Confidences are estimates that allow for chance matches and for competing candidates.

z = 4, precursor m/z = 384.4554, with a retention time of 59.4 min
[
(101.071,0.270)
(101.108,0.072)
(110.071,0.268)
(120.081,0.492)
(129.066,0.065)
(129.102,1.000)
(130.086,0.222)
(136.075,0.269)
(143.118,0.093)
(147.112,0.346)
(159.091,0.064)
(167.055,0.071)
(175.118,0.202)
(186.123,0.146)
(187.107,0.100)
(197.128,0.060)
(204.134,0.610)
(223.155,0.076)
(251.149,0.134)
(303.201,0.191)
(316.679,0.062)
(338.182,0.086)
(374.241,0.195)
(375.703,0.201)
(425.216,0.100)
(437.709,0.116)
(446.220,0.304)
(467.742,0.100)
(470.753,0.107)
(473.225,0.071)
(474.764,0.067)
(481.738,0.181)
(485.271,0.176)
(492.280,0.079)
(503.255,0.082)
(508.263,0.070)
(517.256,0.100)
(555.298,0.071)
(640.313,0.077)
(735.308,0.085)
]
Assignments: y1 +K = 147.112 | y2 +G = 204.134 | y3 +V = 303.201 | y4 +A = 374.241 | b5++ = 338.182 | b7++ +TD = 446.220 | b8++ +A = 481.738 | b9++ +A = 517.256 | y1-H2O = 129.102 | y1-NH3 = 130.086 | y2-H2O = 186.123 | y2-NH3 = 187.107 | y5-NH3 = 485.271 | b7-NH3++ = 437.709 | b8-NH3++ = 473.225 | a1 = 101.108 | imm Q = 101.071 | imm H = 110.071 | imm F = 120.081 | imm Y = 136.075
Top hit: KVYFHTDAAQAVGK (0.99)
Mods: none | Theoretical neutral mass: 1533.7940 Da | Mass error: -1.0 ppm | Backbone bonds with an ion: 8 of 13 | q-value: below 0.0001 | Observed mass: 1533.792 Da | Residues whose order the peaks leave open: K1-H5, T6-D7

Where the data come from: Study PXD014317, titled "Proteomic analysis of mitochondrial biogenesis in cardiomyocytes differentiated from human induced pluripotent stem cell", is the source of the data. The study covers Homo sapiens and Mus musculus. The sample: material: heart; time: adult (90 days); extract: mitochondria-enriched protein extract. Protein cleavage by trypsin. Instrument | Q Exactive.